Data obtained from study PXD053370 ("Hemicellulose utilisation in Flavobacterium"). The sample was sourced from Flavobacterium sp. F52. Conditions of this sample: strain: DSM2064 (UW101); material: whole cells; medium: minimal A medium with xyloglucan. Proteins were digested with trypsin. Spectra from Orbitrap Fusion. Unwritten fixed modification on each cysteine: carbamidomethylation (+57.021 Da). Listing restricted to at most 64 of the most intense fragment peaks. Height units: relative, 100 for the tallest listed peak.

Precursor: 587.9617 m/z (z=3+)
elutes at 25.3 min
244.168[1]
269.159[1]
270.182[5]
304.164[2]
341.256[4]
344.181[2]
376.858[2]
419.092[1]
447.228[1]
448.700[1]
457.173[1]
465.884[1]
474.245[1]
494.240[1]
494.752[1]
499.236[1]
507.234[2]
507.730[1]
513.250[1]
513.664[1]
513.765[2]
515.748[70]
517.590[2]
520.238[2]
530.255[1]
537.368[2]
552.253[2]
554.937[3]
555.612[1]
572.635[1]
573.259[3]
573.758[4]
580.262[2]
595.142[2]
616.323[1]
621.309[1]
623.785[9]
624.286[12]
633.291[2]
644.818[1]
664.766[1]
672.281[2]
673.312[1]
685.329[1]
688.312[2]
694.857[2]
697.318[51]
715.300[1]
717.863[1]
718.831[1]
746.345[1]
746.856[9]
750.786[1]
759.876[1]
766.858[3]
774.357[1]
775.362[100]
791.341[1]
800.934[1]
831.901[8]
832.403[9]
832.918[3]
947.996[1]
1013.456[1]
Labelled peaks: y(9)^2+ = 515.748; y(10)^2+ = 573.259; y(11)^2+ = 623.785; y(12)^2+ = 697.318; y(13)^2+ = 746.856; y(14)^2+ = 775.362; y(15)^2+ = 831.901; y(15)^3+ = 554.937; b(3) = 270.182; y(9)-NH3 = 1013.456; y(9)-NH3^2+ = 507.234; y(12)-H2O^2+ = 688.312; y(14)-NH3^2+ = 766.858; internal GVF = 304.164; y(10)^2+ isotope = 573.758; y(11)^2+ isotope = 624.286; y(15)^2+ isotope = 832.403
First choice: VIGVFTDPGGEREETR
Confidence: probable, 90%
PTMs: none
Formula: C75H120N22O27
Calculated monoisotopic mass: 1760.8693 Da
Precursor error: -3.4 ppm
Share of listed intensity explained: 81%
Precursor neutral mass: 1760.863 Da